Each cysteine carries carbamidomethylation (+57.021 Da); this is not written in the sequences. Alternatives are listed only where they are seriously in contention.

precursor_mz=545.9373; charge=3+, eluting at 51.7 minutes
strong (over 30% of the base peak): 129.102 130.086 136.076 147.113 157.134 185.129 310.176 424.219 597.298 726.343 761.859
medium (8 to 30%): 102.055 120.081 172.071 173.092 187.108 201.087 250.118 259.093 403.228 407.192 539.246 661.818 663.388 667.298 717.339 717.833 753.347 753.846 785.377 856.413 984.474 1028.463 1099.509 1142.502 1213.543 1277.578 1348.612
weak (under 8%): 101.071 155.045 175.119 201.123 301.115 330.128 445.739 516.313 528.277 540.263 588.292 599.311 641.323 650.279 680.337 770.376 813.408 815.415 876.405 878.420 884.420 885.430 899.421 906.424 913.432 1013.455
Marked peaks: 147.113 y1 +K, 310.176 y2 +Y, 424.219 y3 +N, 539.246 y4 +D, 667.298 y5 +Q, 597.298 y9++, 661.818 y10++ +E, 726.343 y11++ +E, 761.859 y12++ +A, 185.129 b2 +LA, 129.102 y1-H2O, 130.086 y1-NH3, 407.192 y3-NH3, 650.279 y5-NH3, 588.292 y9-H2O++, 717.339 y11-H2O++, 717.833 y11-NH3++, 753.347 y12-NH3++, 157.134 a2, 540.263 precursor-NH3+++, 173.092 internal AE-CO, 201.087 internal AE, 259.093 internal EE, 330.128 internal AEE, 528.277 internal EELR, 101.071 immonium Q, 102.055 immonium E, 136.076 immonium Y, 753.846 y12-NH3++ isotope
Possible peptides:
1) LAEELRQEQDNYK - 0.99
Chemical formula: C69H110N20O26
Precursor error: +0.0 ppm
Bonds covered: 9 of 12
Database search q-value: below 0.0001
Source protein: Paramyosin (DPMN_112278, A0A9D4QQI0)
Residues: 688-700
Precursor neutral mass: 1634.790 Da
Order not fixed by the main ion series: L5-E8

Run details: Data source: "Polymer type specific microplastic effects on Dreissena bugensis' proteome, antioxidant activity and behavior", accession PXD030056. Species: Dreissena rostriformis bugensis. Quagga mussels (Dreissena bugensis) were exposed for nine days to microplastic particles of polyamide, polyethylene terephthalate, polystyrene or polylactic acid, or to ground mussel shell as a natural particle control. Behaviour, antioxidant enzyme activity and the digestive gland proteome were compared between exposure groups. Sample details: material: digestive gland. Protease: trypsin. Tandem mass spectra were obtained on Q Exactive HF-X.